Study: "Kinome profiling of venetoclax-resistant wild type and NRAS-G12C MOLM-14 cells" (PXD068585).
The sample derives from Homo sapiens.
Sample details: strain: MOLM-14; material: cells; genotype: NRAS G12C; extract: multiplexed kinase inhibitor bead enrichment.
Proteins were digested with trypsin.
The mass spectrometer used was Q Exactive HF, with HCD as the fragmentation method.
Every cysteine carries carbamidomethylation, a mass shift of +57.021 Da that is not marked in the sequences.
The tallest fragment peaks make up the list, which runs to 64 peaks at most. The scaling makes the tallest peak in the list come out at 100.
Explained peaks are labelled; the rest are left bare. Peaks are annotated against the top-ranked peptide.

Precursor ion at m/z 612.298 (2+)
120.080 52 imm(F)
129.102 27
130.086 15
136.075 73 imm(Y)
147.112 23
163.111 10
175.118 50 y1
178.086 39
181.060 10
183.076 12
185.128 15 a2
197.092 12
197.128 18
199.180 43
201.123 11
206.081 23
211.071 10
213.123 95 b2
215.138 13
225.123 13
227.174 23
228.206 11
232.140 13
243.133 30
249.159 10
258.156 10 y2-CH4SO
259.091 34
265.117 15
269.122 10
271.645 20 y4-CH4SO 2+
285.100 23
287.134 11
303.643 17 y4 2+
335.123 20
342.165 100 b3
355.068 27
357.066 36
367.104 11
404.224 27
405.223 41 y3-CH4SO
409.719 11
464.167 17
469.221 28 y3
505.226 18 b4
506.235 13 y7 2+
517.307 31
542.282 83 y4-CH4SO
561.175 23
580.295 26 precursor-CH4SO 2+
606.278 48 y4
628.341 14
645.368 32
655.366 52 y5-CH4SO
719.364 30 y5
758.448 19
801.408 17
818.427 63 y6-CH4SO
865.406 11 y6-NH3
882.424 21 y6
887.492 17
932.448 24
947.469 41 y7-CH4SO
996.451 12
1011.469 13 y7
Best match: (+42.01)-GLEYLHFM(+15.99)R
Assignment confidence: fairly confident, 85%
Not ruled out: none of these (doubtful, 15%)
Chemical formula: C56H82N14O15S | Calculated monoisotopic mass: 1222.5805 Da | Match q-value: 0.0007 | Observed mass: 1222.581 Da